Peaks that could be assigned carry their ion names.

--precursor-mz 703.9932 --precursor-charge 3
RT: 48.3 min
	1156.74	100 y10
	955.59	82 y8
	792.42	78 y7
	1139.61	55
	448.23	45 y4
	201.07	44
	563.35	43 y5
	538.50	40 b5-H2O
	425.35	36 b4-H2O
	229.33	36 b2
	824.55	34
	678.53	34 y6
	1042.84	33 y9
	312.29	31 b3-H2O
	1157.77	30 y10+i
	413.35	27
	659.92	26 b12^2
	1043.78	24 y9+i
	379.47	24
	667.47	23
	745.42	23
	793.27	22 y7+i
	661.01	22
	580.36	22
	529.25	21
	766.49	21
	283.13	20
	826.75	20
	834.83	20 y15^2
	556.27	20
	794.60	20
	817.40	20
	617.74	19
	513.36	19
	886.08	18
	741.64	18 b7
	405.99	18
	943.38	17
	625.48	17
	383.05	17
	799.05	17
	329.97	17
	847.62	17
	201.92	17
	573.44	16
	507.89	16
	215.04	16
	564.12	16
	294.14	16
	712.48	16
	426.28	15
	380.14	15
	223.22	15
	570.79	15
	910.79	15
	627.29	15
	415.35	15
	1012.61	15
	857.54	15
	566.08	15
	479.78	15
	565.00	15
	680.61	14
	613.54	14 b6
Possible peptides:
* EVTLLGQNVNSYNDDSADR | high
Chemical formula: C86H136N26O36
Monoisotopic mass: 2108.9611 Da
Matched intensity: 44%
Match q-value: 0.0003
Residues whose order the peaks leave open: E1-V2, T3-L4, L5-G6, N8-V9, S16-R19

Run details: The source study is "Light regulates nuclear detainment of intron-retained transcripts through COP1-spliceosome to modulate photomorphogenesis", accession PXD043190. The sample under study is from Arabidopsis thaliana. Experimental condition: genotype: DCS4 overexpression (Flag tag); treatment: immunoprecipitation bait DCS4 (Flag tag). The protease used was trypsin. The instrument in this experiment was Orbitrap Fusion; ions were fragmented by HCD. Fragment masses are of low resolution, good to about 0.5 m/z.